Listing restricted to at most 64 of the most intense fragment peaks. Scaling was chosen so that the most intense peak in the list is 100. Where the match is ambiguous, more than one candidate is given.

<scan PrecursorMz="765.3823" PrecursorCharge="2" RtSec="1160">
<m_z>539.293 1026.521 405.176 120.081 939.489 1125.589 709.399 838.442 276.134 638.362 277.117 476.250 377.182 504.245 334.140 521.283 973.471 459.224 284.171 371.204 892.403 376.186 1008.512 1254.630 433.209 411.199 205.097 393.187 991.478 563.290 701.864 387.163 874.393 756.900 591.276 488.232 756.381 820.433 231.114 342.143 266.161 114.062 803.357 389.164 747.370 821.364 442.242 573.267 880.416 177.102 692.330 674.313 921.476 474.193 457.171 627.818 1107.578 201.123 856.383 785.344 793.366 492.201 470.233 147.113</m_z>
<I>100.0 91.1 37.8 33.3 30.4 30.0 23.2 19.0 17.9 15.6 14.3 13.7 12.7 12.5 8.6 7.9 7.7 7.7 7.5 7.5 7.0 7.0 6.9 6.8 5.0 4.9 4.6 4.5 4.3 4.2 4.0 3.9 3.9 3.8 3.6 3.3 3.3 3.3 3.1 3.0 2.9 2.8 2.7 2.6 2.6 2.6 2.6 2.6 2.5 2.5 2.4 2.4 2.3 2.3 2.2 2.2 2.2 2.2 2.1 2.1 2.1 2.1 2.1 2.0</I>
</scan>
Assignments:
147.113 → y1 +K
284.171 → y2 +H
371.204 → y3 +S
442.242 → y4 +A
539.293 → y5 +P
638.362 → y6 +V
709.399 → y7 +A
838.442 → y8 +E
939.489 → y9 +T
1026.521 → y10 +S
1125.589 → y11 +V
1254.630 → y12 +E
627.818 → y12^2
276.134 → b3 +AGF
405.176 → b4 +E
504.245 → b5 +V
591.276 → b6 +S
692.330 → b7 +T
821.364 → b8 +E
892.403 → b9 +A
991.478 → b10 +V
266.161 → y2-H2O
521.283 → y5-H2O
820.433 → y8-H2O
921.476 → y9-H2O
1008.512 → y10-H2O
1107.578 → y11-H2O
387.163 → b4-H2O
573.267 → b6-H2O
674.313 → b7-H2O
803.357 → b8-H2O
874.393 → b9-H2O
973.471 → b10-H2O
377.182 → a4
476.250 → a5
756.381 → prec-H2O^2
177.102 → int GF-CO
205.097 → int GF
277.117 → int FE
334.140 → int GFE
376.186 → int FEV
389.164 → int STEA
393.187 → int PASH
433.209 → int GFEV
120.081 → F immonium
Leading candidate: AGFEVSTEAVPASHK
Confidence: secure, 99%
Modified residues: none; Error: -1.4 ppm; Bond coverage: 12 of 14; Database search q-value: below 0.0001; Residues whose order the peaks leave open: A1-F3

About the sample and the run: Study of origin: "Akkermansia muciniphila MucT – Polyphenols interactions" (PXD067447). Sample: Akkermansia muciniphila ATCC BAA-835. Sample conditions: strain: MucT (ATCC BAA-835); material: cells; medium: basal medium; treatment: vehicle control; time: 21 h. Cleavage enzyme: trypsin. Instrument: Orbitrap Exploris 480, HCD.